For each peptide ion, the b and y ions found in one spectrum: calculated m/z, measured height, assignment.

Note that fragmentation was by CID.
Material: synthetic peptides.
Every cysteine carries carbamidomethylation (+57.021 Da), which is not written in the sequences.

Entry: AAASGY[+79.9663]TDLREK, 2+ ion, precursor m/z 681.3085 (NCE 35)
214.119(2.0) (b3+)
276.155(4.0) (y2+)
301.151(3.0) (b4+)
358.172(2.0) (b5+)
432.257(14.0) (y3+)
502.726(3.0) (y7++)
531.237(17.0) (y8++)
543.734(2.0) (b10++)
545.341(33.0) (y4+)
574.753(78.0) (y9++)
601.202(26.0) (b6+)
608.256(1.0) (b11++)
610.271(100.0) (y10++)
645.790(22.0) (y11++)
660.367(10.0) (y5+)
702.249(2.0) (b7+)
761.415(24.0) (y6+)
817.276(14.0) (b8+)
930.360(4.0) (b9+)
1004.445(11.0) (y7+)
1061.466(30.0) (y8+)
1086.462(11.0) (b10+)
1148.498(18.0) (y9+)
1215.504(9.0) (b11+)
1219.535(6.0) (y10+)

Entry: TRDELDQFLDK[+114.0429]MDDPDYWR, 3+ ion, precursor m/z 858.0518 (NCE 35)
361.198(6.0) (y2+)
373.183(3.0) (b3+)
502.226(6.0) (b4+)
503.235(5.0) (b8++)
524.262(21.0) (y3+)
615.310(10.0) (b5+)
617.291(2.0) (b10++)
639.289(4.0) (y4+)
670.290(24.0) (y9++)
727.804(8.0) (y10++)
730.337(34.0) (b6+)
736.341(100.0) (y5+)
738.360(16.0) (b11++)
784.346(8.0) (y11++)
803.880(5.0) (b12++)
851.368(3.0) (y6+)
861.394(3.0) (b13++)
918.907(17.0) (b14++)
921.909(4.0) (y13++)
966.395(31.0) (y7+)
967.433(18.0) (b15++)
979.423(5.0) (y14++)
1005.464(26.0) (b8+)
1024.947(8.0) (b16++)
1035.965(2.0) (y15++)
1097.436(28.0) (y8+)
1100.486(3.0) (y16++)
1106.479(6.0) (b17++)
1118.548(26.0) (b9+)
1199.518(8.0) (b18++)
1233.575(20.0) (b10+)
1236.050(5.0) (y18++)
1339.574(3.0) (y9+)
1454.600(5.0) (y10+)
1567.685(1.0) (y11+)

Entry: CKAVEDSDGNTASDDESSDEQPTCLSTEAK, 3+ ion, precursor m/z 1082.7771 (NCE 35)
347.193(1.0) (y3+)
448.240(4.0) (y4+)
459.238(3.0) (b4+)
503.747(2.0) (y9++)
535.272(13.0) (y5+)
567.777(2.0) (y10++)
588.281(3.0) (b5+)
589.243(2.0) (b11++)
624.762(1.0) (b12++)
648.356(8.0) (y6+)
689.811(1.0) (y12++)
703.308(6.0) (b6+)
725.791(2.0) (b14++)
733.327(2.0) (y13++)
776.843(3.0) (y14++)
783.305(4.0) (b15++)
790.340(5.0) (b7+)
808.387(7.0) (y7+)
841.365(3.0) (y15++)
847.826(8.0) (b16++)
891.342(2.0) (b17++)
905.367(11.0) (b8+)
909.435(6.0) (y8+)
934.858(4.0) (b18++)
956.392(2.0) (y17++)
962.388(12.0) (b9+)
992.371(15.0) (b19++)
999.908(13.0) (y18++)
1006.487(100.0) (y9+)
1035.426(9.0) (y19++)
1056.893(14.0) (b20++)
1120.922(36.0) (b21++)
1134.546(14.0) (y10+)
1142.972(2.0) (y21++)
1169.448(2.0) (b22++)
1171.482(6.0) (y22++)
1177.479(6.0) (b11+)
1219.972(5.0) (b23++)
1228.996(1.0) (y23++)
1248.516(12.0) (b12+)
1263.589(10.0) (y11+)
1272.512(5.0) (y24++)
1299.988(3.0) (b24++)
1330.025(4.0) (y25++)
1335.548(3.0) (b13+)
1356.530(8.0) (b25++)
1378.615(8.0) (y12+)
1394.547(3.0) (y26++)
1400.046(5.0) (b26++)
1444.081(4.0) (y27++)
1450.575(3.0) (b14+)
1465.647(6.0) (y13+)
1479.599(2.0) (y28++)
1515.091(2.0) (b28++)
1550.609(6.0) (b29++)
1552.680(4.0) (y14+)
1565.602(2.0) (b15+)
1694.645(5.0) (b16+)
1781.677(1.0) (b17+)
1796.749(2.0) (y16+)
1983.736(1.0) (b19+)
1998.808(1.0) (y18+)

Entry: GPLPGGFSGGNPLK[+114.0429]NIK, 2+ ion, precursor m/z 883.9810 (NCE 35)
374.240(2.0) (y3+)
616.378(3.0) (y4+)
626.330(2.0) (b7+)
701.875(1.0) (y13++)
713.362(3.0) (b8+)
729.462(1.0) (y5+)
750.402(100.0) (y14++)
754.386(2.0) (b15++)
770.383(3.0) (b9+)
806.944(7.0) (y15++)
810.928(6.0) (b16++)
826.515(11.0) (y6+)
827.405(6.0) (b10+)
855.470(5.0) (y16++)
940.557(2.0) (y7+)
941.448(2.0) (b11+)
997.579(2.0) (y8+)
1054.600(6.0) (y9+)
1141.632(7.0) (y10+)
1151.584(2.0) (b13+)
1288.701(2.0) (y11+)
1345.722(1.0) (y12+)
1393.722(3.0) (b14+)
1402.744(1.0) (y13+)
1499.797(4.0) (y14+)